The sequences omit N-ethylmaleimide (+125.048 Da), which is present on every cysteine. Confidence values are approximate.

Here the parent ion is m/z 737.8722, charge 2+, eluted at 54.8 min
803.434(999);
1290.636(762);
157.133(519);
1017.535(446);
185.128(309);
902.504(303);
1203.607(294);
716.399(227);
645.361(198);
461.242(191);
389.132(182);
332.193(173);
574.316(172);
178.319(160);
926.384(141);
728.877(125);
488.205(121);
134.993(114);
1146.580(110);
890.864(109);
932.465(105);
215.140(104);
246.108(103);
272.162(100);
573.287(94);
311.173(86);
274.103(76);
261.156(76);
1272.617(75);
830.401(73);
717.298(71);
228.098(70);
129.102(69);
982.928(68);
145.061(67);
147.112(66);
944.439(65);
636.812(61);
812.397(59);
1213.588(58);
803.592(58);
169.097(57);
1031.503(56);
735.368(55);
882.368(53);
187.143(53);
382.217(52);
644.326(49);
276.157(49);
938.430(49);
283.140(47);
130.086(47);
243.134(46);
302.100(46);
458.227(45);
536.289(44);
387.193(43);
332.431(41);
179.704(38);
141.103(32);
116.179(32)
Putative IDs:
1. ALSGEDVSAALEANK (confidence 99%)
Formula: C61H103N17O25
Monoisotopic mass: 1473.7311 Da
Labelled peaks:
147.112,y_1 +K
261.156,y_2 +N
332.193,y_3 +A
461.242,y_4 +E
574.316,y_5 +L
645.361,y_6 +A
716.399,y_7 +A
803.434,y_8 +S
902.504,y_9 +V
1017.535,y_10 +D
1146.580,y_11 +E
1203.607,y_12 +G
1290.636,y_13 +S
185.128,b_2 +AL
272.162,b_3 +S
458.227,b_5 +GE
830.401,b_9
129.102,y_1-H2O
130.086,y_1-NH3
1272.617,y_13-H2O
636.812,y_13-H2O++
311.173,b_4-H2O
812.397,b_9-H2O
157.133,a_2
728.877,precursor-H2O++
145.061,internal SG
215.140,internal LE-CO
243.134,internal LE
274.103,internal SGE
302.100,internal GED
387.193,internal LSGE
389.132,internal SGED

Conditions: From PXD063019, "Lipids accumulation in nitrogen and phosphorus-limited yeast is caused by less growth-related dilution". Organisms in this study: Yarrowia lipolytica and Rhodotorula toruloides. Recorded for this sample: strain: IFO0880; material: cells; method: label-free data-dependent acquisition, Orbitrap Fusion Lumos. Protease for the digest: trypsin. Fragmentation technique: HCD.